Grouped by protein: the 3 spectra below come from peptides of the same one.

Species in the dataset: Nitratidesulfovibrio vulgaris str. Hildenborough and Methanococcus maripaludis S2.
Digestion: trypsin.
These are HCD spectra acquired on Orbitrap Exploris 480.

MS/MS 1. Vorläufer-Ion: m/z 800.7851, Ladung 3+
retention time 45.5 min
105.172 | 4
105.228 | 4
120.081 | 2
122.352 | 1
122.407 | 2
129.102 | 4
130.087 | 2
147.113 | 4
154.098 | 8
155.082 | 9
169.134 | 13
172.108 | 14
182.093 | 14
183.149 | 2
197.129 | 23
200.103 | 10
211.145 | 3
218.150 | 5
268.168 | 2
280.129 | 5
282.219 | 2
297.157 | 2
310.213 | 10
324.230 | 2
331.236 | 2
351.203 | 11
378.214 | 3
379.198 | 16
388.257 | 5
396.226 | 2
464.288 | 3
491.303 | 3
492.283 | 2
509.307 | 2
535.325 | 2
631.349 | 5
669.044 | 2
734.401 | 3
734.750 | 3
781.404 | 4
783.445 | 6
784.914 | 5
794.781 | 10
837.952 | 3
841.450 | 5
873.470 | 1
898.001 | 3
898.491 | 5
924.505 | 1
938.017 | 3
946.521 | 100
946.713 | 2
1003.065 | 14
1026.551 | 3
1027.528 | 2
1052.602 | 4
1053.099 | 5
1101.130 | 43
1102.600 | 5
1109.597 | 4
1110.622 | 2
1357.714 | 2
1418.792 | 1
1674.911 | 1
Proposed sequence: QAPVIPLITGQRVEDTFFGLAK
ID confidence: near certain, 99%
Could also be: none close
Explained peaks:
y17++: 946.521
y20++: 1101.130
internal-PV: 197.129
b4-NH3: 379.198
a2: 172.108
b2-H2O: 182.093
y18++: 1003.065
internal-PV-CO: 169.134
internal-PVI: 310.213
p-H2O+++: 794.781
b2: 200.103
y7: 783.445
b3-NH3: 280.129
y19++ iso1: 1053.099
y2: 218.150
y14++: 784.914
y15++: 841.450
y4: 388.257
y1-H2O: 129.102
y19++: 1052.602
y1: 147.113
y17-NH3++: 938.017
b4-H2O: 378.214
y13++: 734.401
b19-H2O++: 1026.551
b5-H2O: 491.303
internal-IP: 211.145
y16++: 898.001
internal-IP-CO: 183.149
y5: 535.325
imm(F): 120.081
b5-NH3: 492.283
b4: 396.226
b5: 509.307
y3: 331.236
internal-IPL: 324.230
y5++: 268.168
y9: 1027.528
y1-NH3: 130.087
b3: 297.157
b17-H2O++: 924.505

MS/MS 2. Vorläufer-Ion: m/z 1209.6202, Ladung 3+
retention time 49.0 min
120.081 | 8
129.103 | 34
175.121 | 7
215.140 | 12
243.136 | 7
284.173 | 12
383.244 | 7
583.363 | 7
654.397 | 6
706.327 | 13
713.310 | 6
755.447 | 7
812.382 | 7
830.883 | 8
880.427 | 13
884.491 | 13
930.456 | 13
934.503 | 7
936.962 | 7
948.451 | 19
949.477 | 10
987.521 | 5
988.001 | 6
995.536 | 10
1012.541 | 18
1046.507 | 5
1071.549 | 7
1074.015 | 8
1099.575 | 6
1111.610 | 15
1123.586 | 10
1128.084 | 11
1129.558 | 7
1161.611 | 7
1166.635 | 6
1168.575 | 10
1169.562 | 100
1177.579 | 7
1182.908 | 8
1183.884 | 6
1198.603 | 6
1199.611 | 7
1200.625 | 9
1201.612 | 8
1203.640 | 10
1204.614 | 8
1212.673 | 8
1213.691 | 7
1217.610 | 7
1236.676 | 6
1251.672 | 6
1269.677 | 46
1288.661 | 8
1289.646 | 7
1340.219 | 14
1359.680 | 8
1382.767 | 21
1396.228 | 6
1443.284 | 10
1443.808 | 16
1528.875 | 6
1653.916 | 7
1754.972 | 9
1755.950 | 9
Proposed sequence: EIKWDFEPTAAAGDEVITGDVIGTVQETASIVHK
ID confidence: near certain, 99%
Could also be: none close
Explained peaks:
y12: 1269.677
y1-H2O: 129.103
y13: 1382.767
b7: 948.451
y9: 1012.541
y10: 1111.610
y27++: 1340.219
b7-H2O: 930.456
y8: 884.491
b16++: 880.427
a2: 215.140
y2: 284.173
p-H2O+++: 1203.640
y9-NH3: 995.536
y17: 1754.972
b15++: 830.883
y11: 1212.673
imm(F): 120.081
b12: 1359.680
b10: 1217.610
y3: 383.244
y23-NH3++: 1161.611
y18++: 934.503
y16: 1653.916
b2: 243.136
b17++: 936.962
y7: 755.447
y5: 583.363
y12-H2O: 1251.672
y6: 654.397
y28-NH3++: 1396.228

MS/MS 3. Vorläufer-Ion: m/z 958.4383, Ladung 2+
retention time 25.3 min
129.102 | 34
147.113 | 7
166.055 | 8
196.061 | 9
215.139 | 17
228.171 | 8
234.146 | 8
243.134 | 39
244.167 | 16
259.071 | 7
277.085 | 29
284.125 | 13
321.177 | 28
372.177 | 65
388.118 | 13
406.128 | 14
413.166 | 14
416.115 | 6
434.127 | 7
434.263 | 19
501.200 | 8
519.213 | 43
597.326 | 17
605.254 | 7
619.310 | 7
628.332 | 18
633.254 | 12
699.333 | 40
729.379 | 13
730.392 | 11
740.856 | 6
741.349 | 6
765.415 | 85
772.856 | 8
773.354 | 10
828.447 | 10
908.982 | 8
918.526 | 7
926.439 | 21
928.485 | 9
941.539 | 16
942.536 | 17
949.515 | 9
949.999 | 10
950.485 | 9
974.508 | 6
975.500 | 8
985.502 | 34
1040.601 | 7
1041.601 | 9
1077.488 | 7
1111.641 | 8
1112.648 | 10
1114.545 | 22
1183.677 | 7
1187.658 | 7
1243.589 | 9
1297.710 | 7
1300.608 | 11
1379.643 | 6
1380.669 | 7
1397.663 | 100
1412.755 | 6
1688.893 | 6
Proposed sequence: LEEM(ox)PGEEGYPAYLSSK
ID confidence: near certain, 99%
Could also be: none close
Explained peaks:
y13: 1397.663
y7: 765.415
b3: 372.177
b4: 519.213
y13++: 699.333
b2: 243.134
y9: 985.502
y1-H2O: 129.102
internal-EM(ox): 277.085
y3: 321.177
y10: 1114.545
p-CH4SO++: 926.439
y4: 434.263
a2: 215.139
y5: 597.326
internal-EEM(ox): 406.128
internal-PGEE: 413.166
internal-EEM(ox)-H2O: 388.118
internal-PGE: 284.125
internal-PGEEGY: 633.254
y12: 1300.608
y14++ iso1: 773.354
y11: 1243.589
y8: 928.485
y14++: 772.856
b4-H2O: 501.200
y2: 234.146
y1: 147.113
y13-H2O: 1379.643
y14-CH4SO++: 740.856
Further peaks fit a co-eluting peptide: VKFEDNAAVIVTPEGTPK/2 at m/z 958.01, with b2 228.171, y2 244.167, b5 619.310, y6 628.332, y7 729.379, y8 828.447, y9 941.539, y10 1040.601, y11 1111.641

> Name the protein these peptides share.
A-type ATP synthase subunit A (atpA, Q6LYE7, Methanococcus maripaludis).

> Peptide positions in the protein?
EIKWDFEPTAAAGDEVITGDVIGTVQETASIVHK (115-148), QAPVIPLITGQRVEDTFFGLAK (203-224), LEEMPGEEGYPAYLSSK (345-361).

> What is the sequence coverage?
73 of 586 residues (12%).